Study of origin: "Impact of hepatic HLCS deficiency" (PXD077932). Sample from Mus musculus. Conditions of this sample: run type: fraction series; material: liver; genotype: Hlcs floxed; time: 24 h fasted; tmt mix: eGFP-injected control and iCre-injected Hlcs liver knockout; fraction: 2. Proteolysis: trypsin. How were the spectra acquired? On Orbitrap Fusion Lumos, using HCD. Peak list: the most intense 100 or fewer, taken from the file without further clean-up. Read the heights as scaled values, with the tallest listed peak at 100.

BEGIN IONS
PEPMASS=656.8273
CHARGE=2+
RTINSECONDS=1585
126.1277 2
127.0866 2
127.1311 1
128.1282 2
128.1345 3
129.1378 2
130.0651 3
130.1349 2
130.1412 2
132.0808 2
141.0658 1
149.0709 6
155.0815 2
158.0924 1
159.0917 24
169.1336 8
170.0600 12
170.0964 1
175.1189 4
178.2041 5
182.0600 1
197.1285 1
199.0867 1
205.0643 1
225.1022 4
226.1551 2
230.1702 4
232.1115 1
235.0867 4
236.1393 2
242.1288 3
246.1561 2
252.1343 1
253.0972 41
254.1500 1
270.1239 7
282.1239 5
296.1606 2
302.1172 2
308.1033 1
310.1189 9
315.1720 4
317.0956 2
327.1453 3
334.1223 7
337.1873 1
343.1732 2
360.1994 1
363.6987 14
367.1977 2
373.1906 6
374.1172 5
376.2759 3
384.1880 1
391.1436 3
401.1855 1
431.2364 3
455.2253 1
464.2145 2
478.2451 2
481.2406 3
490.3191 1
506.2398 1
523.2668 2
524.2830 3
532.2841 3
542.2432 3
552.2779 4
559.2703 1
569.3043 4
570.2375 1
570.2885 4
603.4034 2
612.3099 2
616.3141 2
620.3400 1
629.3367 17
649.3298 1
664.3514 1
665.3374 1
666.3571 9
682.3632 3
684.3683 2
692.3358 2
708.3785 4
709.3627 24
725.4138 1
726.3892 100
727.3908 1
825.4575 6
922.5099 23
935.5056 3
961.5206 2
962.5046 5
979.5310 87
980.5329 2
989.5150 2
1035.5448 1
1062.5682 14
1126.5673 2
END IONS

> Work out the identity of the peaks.
  126.13 tag reporter
  127.09 int. GP-CO
  127.13 tag reporter
  128.13 tag reporter
  128.13 tag reporter
  129.14 tag reporter
  130.13 tag reporter
  130.14 tag reporter
  155.08 int. GP
  158.09 y1-NH3
  159.09 imm(W)
  169.13 int. PV-CO
  175.12 y1
  197.13 int. PV
  205.06 int. M[Oxidation]G
  246.16 y2
  254.15 int. GPV
  270.12 b2-CH4SO
  296.16 int. PPT
  302.12 int. M[Oxidation]GP
  315.17 y6²⁺
  327.15 b3-CH4SO
  334.12 b2
  343.17 y3-NH3
  360.20 y3
  363.70 y7²⁺
  367.20 int. PPTA
  384.19 int. PTAN
  391.14 b3
  401.19 int. M[Oxidation]GPV
  431.24 y4
  455.23 int. PTANA
  481.24 int. PPTAN
  523.27 b5-CH4SO
  532.28 y5
  552.28 int. PPTANA
  612.31 y6-NH3
  629.34 y6
  708.38 y7-H2O
  709.36 y7-NH3
  726.39 y7
  727.39 y7 13C
  825.46 y8
  922.51 y9
  961.52 y10-H2O
  962.50 y10-NH3
  979.53 y10
  980.53 y10 13C
  1062.57 y11-CH4SO
  1126.57 y11

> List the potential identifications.
WM[Oxidation]GPVPPTANAR - 99%

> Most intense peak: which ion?
m/z 726.3892 is assigned as y7, that is, the last 7 residues (PPTANAR), charge 1+.

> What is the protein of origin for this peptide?
Glutathione S-transferase kappa 1 (Gstk1, Q9DCM2), residues 214 to 225.

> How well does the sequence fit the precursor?
With a calculated m/z of 656.8270, the error comes to +0.5 ppm.

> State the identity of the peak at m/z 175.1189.
m/z 175.1189: y1, the last residue (R), charge 1+.